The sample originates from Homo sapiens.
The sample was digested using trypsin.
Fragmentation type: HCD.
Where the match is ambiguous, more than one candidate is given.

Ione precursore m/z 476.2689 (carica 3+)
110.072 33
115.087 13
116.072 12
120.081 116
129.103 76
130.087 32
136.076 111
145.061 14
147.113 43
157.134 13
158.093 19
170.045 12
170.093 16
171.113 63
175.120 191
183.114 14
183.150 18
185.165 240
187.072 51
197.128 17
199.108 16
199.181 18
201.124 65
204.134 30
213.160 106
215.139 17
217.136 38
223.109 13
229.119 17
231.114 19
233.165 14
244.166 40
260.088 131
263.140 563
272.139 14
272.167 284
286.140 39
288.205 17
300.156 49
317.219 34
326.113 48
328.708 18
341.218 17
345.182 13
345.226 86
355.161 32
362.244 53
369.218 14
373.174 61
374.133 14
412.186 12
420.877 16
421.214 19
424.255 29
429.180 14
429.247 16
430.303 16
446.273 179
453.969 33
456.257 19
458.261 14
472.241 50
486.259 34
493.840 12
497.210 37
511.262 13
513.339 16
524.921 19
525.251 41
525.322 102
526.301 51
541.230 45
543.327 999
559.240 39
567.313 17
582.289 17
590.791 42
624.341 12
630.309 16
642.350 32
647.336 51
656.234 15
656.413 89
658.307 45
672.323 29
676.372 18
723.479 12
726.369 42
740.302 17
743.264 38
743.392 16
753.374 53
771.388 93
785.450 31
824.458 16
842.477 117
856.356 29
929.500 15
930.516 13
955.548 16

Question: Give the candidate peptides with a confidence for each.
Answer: VLSGDLGQ(deam)LPTGIR
Certainty: confident

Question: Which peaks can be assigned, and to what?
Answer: 145.061 (internal-SG); 158.093 (y1-NH3+); 171.113 (internal-LG); 175.120 (y1+); 183.114 (internal-LS-H2O); 185.165 (a2+); 187.072 (internal-GQ(deam)); 199.108 (internal-PT); 201.124 (internal-LS); 213.160 (b2+); 229.119 (internal-DL); 260.088 (internal-SGD); 272.167 (y5++); 286.140 (internal-GDL); 288.205 (y2+); 300.156 (internal-LGQ(deam)); 328.708 (y6++); 345.226 (y3+); 373.174 (internal-LSGD); 429.247 (y4-NH3+); 446.273 (y4+); 472.241 (b5+); 525.322 (y5-H2O+); 526.301 (y5-NH3+); 543.327 (y5+); 567.313 (b6-H2O+); 624.341 (b7-H2O+); 642.350 (b7+); 656.413 (y6+); 743.392 (a8+); 753.374 (b8-H2O+); 771.388 (b8+); 785.450 (y7+); 824.458 (y8-H2O+); 842.477 (y8+); 955.548 (y9+)

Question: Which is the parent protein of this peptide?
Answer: Phosphoenolpyruvate carboxykinase [GTP], mitochondrial (PCK2, Q16822), residues 32 to 45.